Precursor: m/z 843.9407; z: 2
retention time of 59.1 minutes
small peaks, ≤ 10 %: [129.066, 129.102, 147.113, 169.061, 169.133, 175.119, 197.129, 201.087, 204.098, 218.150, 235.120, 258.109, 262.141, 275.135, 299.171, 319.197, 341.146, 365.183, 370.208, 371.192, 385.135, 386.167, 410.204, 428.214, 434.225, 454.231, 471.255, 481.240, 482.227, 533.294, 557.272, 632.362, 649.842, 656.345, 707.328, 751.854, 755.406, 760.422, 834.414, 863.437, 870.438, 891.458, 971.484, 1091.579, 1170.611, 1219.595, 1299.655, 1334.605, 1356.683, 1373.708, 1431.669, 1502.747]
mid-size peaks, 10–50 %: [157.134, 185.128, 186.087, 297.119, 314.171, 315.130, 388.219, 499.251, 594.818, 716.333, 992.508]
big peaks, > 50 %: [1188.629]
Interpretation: LAEGQPVTMQVVDTAK (prob. 99%)
Formula: C72H123N19O25S; Monoisotopic mass: 1685.8658 Da; Mass error: +0.6 ppm; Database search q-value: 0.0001; Neutral mass: 1685.867 Da; Residues the ladder does not order: L1-A2
Fragment annotation: y1-H2O = 129.102; y1 = 147.113; a2 = 157.134; PV-CO internal = 169.133; b2 = 185.128; GQ internal = 186.087; PV internal = 197.129; AE internal = 201.087; y2 = 218.150; AEG internal = 258.109; EGQ-H2O internal = 297.119; b3 = 314.171; EGQ internal = 315.130; y3 = 319.197; b4 = 371.192; AEGQ internal = 386.167; y4 = 434.225; a5 = 471.255; b5-H2O = 481.240; b5-NH3 = 482.227; b5 = 499.251; y5 = 533.294; PVTMQ internal = 557.272; y11^2 = 594.818; y6 = 632.362; y12-H2O^2 = 649.842; PVTMQV internal = 656.345; y7 = 760.422; y8 = 891.458; y9 = 992.508; y10 = 1091.579; y11-H2O = 1170.611; y11 = 1188.629; y12-NH3 = 1299.655; y13-NH3 = 1356.683; y13 = 1373.708; y14 = 1502.747

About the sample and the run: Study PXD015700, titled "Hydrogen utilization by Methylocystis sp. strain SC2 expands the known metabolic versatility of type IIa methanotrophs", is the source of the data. The sample material stems from Methylocystis hydrogenophila. The sample: strain: SC2; material: cells. The sample was digested using trypsin. Tandem mass spectra were obtained on Q Exactive.